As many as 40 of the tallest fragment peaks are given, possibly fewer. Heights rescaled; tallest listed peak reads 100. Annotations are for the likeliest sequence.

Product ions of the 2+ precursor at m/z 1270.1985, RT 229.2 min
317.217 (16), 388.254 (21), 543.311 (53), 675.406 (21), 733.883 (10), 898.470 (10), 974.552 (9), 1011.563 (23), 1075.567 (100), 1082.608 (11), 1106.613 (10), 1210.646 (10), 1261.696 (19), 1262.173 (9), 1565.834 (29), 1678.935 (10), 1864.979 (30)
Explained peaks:
m/z 317.217: y3
m/z 388.254: y4
m/z 675.406: y7
m/z 733.883: b13²⁺
m/z 898.470: b7
m/z 974.552: y10
m/z 1011.563: b8
m/z 1082.608: b9
m/z 1106.613: y21²⁺
m/z 1210.646: b10
m/z 1261.696: prec-NH3²⁺
m/z 1565.834: b14
m/z 1678.935: b15
m/z 1864.979: b17
Best candidate: VLDREWVLAQANAVLADSTVAAVK
Probability: 0.90
Elemental formula: C113H187N31O35; Calculated mass: 2538.3806 Da; Explained intensity: 59%; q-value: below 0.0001; Taxon: Pseudomonas putida; Neutral mass: 2538.382 Da

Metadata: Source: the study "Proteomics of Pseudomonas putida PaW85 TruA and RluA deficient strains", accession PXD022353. Sample organism: Pseudomonas putida KT2440. Digestion of the proteins employed trypsin. MS/MS acquired on LTQ Orbitrap XL.